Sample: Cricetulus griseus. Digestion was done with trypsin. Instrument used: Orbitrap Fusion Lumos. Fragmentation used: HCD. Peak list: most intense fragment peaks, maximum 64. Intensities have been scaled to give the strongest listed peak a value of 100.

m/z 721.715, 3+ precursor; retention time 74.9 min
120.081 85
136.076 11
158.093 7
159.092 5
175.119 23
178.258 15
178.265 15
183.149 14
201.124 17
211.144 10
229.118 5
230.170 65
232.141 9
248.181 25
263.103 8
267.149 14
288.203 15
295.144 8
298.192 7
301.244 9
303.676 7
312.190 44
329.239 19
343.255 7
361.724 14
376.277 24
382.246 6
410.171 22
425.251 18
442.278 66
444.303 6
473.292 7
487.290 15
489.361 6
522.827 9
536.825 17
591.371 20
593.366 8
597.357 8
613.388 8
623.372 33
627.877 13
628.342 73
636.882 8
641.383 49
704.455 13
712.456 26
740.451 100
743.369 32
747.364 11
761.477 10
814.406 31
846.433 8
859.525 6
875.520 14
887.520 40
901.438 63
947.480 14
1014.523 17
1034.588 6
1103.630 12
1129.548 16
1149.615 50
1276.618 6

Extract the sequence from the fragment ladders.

The neutral mass is 2162.123 Da for the 3+ precursor at m/z 721.715.

y series, C-terminal residue first, counted from water plus a proton (19.018):
y1 175.119: +156.101 = R
y2 232.141: +57.022 = G
y4 442.278: +210.137 = a gap that fits L/I + P (order open)
y 628.342: +186.064 = a gap that fits W, or A + D, or E + G (order open)
y 743.369: +115.027 = D
y 814.406: +71.037 = A
y 901.438: +87.032 = S
y 1014.523: +113.085 = L/I
y 1129.548: +115.025 = D
y 1276.618: +147.070 = F
MH+ exceeds the last y ion by 886.51, corresponding to an unresolved gap

The b ladder begins at 1.007 (a proton) and is read from the N-terminus:
b1 329.239: +328.232 = V with the terminal +229.16
b 641.383: +312.144 = an unresolved gap
b 740.451: +99.068 = V
b 887.520: +147.069 = F
b 1034.588: +147.068 = F
b 1149.615: +115.027 = D

Together the steps give (tmt)-V[312.144 Da]VFFDLSAD[186.064 Da][210.137 Da]GR, with each open stretch written as its mass. Read L as L or I.

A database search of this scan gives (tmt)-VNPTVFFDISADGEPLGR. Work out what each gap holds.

NPT accounts for the 312.144 gap (calc. 312.143).
GE accounts for the 186.064 gap (calc. 186.064).
PL accounts for the 210.137 gap (calc. 210.137).
The peptide's calculated mass is 2162.121 Da.

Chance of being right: 99%
Annotated peaks: 740.451 (b5); 120.081 (imm(F)); 628.342 (y6); 442.278 (y4); 230.170 (whole tag); 901.438 (y9); 1149.615 (b8); 641.383 (b4); 887.520 (b6); 623.372 (b4-H2O); 743.369 (y7); 814.406 (y8); 712.456 (a5); 175.119 (y1); 410.171 (internal-FFD); 329.239 (b1); 425.251 (y4-NH3); 201.124 (internal-TV); 1014.523 (y10); 1129.548 (y11); 267.149 (internal-FF-CO); 183.149 (internal-PL-CO); 211.144 (internal-PL); 301.244 (a1); 232.141 (y2); 613.388 (a4); 263.103 (internal-FD); 295.144 (internal-FF); 158.093 (y1-NH3); 1034.588 (b7); 1276.618 (y12); 859.525 (a6); 229.118 (internal-DI)